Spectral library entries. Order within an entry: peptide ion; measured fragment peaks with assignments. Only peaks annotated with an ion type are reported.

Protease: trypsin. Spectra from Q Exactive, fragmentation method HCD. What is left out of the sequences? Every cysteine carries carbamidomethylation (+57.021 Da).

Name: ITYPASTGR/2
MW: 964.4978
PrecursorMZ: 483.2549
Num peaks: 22
70.066 20 immonium P
74.060 4 immonium T
86.097 59 immonium L/I
136.075 82 immonium Y
158.092 6 y1-NH3
169.096 5 int. PA
175.118 10 y1
187.143 27 a2
197.127 24 b2-H2O
215.138 22 b2
232.139 13 y2
261.122 3 int. YP
285.652 3 y6-H2O^2
294.657 53 y6^2
360.190 11 b3-H2O
376.189 26 y7^2
420.216 8 y4
491.257 15 y5
571.281 3 y6-NH3
588.307 100 y6
751.369 32 y7
852.414 13 y8
How sure: very high, 99%

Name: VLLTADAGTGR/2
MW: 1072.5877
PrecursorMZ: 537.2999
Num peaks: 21
86.097 100 immonium L/I
173.091 9 int. TA
175.118 19 y1
185.164 70 a2
187.144 8 int. LT-CO
197.128 24 int. LT-H2O
199.180 14 int. LL-CO
213.159 69 b2
215.138 13 int. LT
216.097 5 int. GTG
227.174 7 int. LL
232.139 10 y2
326.243 5 b3
390.206 10 y4
422.219 10 y9-H2O^2
461.243 32 y5
478.758 8 y10-H2O^2
576.271 26 y6
647.307 39 y7
748.354 70 y8
861.438 65 y9
How sure: very high, 99%

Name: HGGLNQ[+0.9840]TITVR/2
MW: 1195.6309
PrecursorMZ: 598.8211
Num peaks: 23
86.097 22 immonium L/I
110.071 100 immonium H
167.092 4 a2
173.128 5 int. TV-CO
175.119 23 y1
195.087 53 b2
201.122 21 int. TV
252.109 7 b3
337.196 5 a4
357.175 12 int. LNQ[+0.9840]
365.193 9 b4
375.235 6 y3
479.236 2 b5
488.318 2 y4
589.366 10 y5
589.817 39 precursor-H2O^2
608.277 4 b6
718.409 4 y6
832.447 19 y7
923.463 2 b9
945.527 6 y8
1002.554 37 y9
1059.572 61 y10
How sure: very high, 99%

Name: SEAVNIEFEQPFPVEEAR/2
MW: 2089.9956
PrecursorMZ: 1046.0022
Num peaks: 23
246.156 7 y2
285.155 6 int. AVN
288.118 33 b3
359.192 7 a4
375.196 9 y3
387.185 12 b4
484.201 12 b5-NH3
501.226 12 b5
504.242 13 y4
596.299 7 b6-H2O
597.285 11 b6-NH3
614.312 23 b6
700.359 42 y6
743.351 9 b7
944.479 100 y8
1055.511 13 y9-NH3
1072.537 28 y9
1201.579 28 y10
1348.646 39 y11
1459.678 7 y12-H2O
1477.689 53 y12
1590.771 14 y13
1704.818 19 y14
How sure: very high, 99%

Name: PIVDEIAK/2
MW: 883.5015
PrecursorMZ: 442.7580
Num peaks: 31
70.066 100 immonium P
72.081 6 immonium V
84.045 2 immonium E-H2O
84.081 7 immonium K-NH3
86.097 27 immonium L/I
88.040 1 immonium D
102.055 2 immonium E
129.102 11 y1-H2O
130.086 8 y1-NH3
147.112 14 y1
183.148 85 a2
200.139 7 y2-H2O
201.122 1 y2-NH3
211.143 29 b2
215.101 3 int. VD
218.149 17 y2
245.076 2 int. DE
310.211 3 b3
331.232 6 y3
344.143 10 int. VDE
358.158 3 int. DEI
429.195 2 int. DEIA
457.227 6 int. IVDE
460.274 6 y4
526.283 1 a5
554.279 6 b5
575.300 9 y5
656.355 3 y6-H2O
667.363 2 b6
674.368 51 y6
787.451 18 y7
How sure: very high, 99%

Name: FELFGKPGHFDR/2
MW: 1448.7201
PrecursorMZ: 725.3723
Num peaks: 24
120.080 42 immonium F
175.118 34 y1
186.123 19 int. GK
233.164 9 int. LF-CO
249.122 18 a2
261.159 6 int. LF
277.117 63 b2
333.190 12 int. FGK
364.675 4 y6^2
390.200 38 b3
437.212 5 y3
447.222 4 int. ELFG
457.234 6 y8^2
509.273 6 a4
530.767 17 y9^2
537.269 4 b4
587.309 28 y10^2
651.830 7 y11^2
716.359 6 precursor-H2O^2
728.343 100 y6
856.439 7 y7
913.459 33 y8
1060.527 19 y9
1173.609 8 y10
How sure: high, 90%